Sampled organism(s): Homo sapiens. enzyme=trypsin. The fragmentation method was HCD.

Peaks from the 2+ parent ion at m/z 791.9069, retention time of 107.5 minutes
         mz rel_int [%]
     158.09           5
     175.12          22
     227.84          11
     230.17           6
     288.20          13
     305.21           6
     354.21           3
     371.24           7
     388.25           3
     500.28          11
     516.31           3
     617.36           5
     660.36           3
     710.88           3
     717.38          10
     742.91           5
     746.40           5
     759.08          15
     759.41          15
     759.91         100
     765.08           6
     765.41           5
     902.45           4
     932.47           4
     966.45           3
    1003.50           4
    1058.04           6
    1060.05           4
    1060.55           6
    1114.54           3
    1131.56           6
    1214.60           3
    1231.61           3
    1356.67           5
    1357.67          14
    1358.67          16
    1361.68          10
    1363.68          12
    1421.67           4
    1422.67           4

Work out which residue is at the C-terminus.
Residue: arginine (R).

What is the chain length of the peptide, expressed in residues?
Residue count: 11.

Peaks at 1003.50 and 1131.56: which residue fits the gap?
Observed 128.06, residue mass 128.06, matched to glutamine (Q).

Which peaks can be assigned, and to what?
y1-NH3 (158.09); y1 (175.12); y2 (288.20); intact tag (305.21); y4-H2O (500.28); b2-CH4SO (516.31); y5 (617.36); y6 (746.40); p-CH4SO++ (759.91); b6-CH4SO (902.45); y8 (932.47); b6 (966.45); y9 (1003.50); y10-NH3 (1114.54); y10 (1131.56); b9-CH4SO (1231.61)

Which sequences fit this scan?
1) (tmtpro)-M(ox)QAGEEVTELR | high, 99%

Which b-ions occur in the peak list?
b6.

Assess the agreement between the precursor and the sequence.
Against the calculated m/z of 791.9069, the error is 0.0 ppm.